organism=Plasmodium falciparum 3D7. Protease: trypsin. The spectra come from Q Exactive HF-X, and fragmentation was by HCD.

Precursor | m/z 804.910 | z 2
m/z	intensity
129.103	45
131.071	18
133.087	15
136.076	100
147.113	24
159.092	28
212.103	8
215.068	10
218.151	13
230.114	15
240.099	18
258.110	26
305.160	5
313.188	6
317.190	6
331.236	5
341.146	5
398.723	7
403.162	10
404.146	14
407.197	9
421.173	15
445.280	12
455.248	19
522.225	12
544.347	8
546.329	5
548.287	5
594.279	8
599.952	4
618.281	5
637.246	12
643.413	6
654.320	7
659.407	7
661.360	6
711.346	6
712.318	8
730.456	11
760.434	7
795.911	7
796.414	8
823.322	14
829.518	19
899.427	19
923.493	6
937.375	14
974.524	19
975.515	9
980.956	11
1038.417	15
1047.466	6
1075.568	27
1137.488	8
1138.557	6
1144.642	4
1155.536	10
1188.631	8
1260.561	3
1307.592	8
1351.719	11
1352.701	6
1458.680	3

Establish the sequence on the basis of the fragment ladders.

Precursor at m/z 804.910 and 2+, hence neutral mass 1607.805 Da.

y fragments, read from the C-terminus, starting with one water and one proton (19.018):
y1 147.113: +128.095 = K
y2 218.151: +71.038 = A
y3 331.236: +113.085 = L/I
y4 445.280: +114.044 = N
y5 544.347: +99.067 = V
y6 643.413: +99.066 = V
y(n) 974.524: +331.111 = an unassigned stretch
y(n) 1075.568: +101.044 = T
y(n) 1351.719: +276.151 = a mass that would fit L/I + Y
Delta (MH+ - last y): 257.09 = a mass that would fit E + Q

The b ions, taken from the N-terminus, build up from a proton (1.007):
b2 258.110: +257.103 = a mass that would fit A + W, or E + Q
b3 421.173: +163.063 = Y

Joining the ladders at b 421.173 and y 1075.568: 113.08 = L/I

That gives <gap 257.103>YLT<gap 331.111>VVNLAK; these steps do not settle the rest. L stands for leucine or isoleucine, which have the same mass.

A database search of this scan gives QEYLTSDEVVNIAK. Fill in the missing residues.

The gap of 257.103 is QE, calculated 257.101.
The gap of 331.111 is SDE, calculated 331.102.
Peptide mass: 1607.804 Da (calculated).

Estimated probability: 99%
Ion assignments: y_1 = 147.113; y_2 = 218.151; y_3 = 331.236; y_4 = 445.280; y_5 = 544.347; y_6 = 643.413; y_9 = 974.524; y_10 = 1075.568; y_12 = 1351.719; b_2 = 258.110; b_3 = 421.173; y_1-H2O = 129.103; b_2-H2O = 240.099; b_3-H2O = 403.162; b_3-NH3 = 404.146; b_5-NH3 = 618.281; b_9-H2O = 1047.466; a_2 = 230.114; precursor-H2O(2+) = 795.911; VVN internal = 313.188; Imm-Y = 136.076; precursor-H2O(2+) iso1 = 796.414